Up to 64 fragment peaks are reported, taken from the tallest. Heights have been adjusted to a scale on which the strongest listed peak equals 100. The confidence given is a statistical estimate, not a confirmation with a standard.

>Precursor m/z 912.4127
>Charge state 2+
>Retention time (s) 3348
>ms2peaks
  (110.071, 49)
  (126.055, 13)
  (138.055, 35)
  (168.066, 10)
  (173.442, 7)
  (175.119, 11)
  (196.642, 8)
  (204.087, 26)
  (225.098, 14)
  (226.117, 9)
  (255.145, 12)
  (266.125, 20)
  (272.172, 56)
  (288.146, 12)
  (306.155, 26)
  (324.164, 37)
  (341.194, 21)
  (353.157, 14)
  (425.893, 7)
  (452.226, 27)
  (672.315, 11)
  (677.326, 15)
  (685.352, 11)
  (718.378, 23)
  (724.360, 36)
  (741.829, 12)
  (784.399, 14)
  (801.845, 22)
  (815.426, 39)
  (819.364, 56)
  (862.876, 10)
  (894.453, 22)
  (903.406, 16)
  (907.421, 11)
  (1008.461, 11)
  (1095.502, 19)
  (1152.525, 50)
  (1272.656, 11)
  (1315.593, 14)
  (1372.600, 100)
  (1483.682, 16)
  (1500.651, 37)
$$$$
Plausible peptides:
  VSHQGYGSTTEFEEPR (prob. 99%)
Modified residues: none
Precursor mass error: -0.7 ppm
Share of listed intensity explained: 65%
Cleavages seen: 12 of 15
Protein match: Alpha-2-macroglobulin receptor-associated protein (Lrpap1, P55302)
Location: 244-259
Taxon: Mus musculus
Precursor neutral mass: 1822.811 Da
Peak identities: 110.071 immonium H, 175.119 y_1, 225.098 SH internal, 255.145 y_2-NH3, 266.125 HQ internal, 272.172 y_2, 306.155 b_3-H2O, 324.164 b_3, 353.157 SHQ internal, 452.226 b_4, 672.315 b_6, 677.326 y_5, 741.829 y_13-H2O^2+, 819.364 y_14^2+, 862.876 y_15^2+, 903.406 p-H2O^2+, 907.421 y_7, 1008.461 y_8, 1095.502 y_9, 1152.525 y_10, 1315.593 y_11, 1372.600 y_12, 1500.651 y_13

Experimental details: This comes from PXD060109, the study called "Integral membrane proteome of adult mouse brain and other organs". Sample: Mus musculus. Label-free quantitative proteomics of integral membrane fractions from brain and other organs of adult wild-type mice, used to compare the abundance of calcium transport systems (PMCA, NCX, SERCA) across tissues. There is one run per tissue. Sample details: genotype: wild type; material: kidney; extract: integral membrane fraction (carbonate-extracted); time: adult. The sample was digested using trypsin.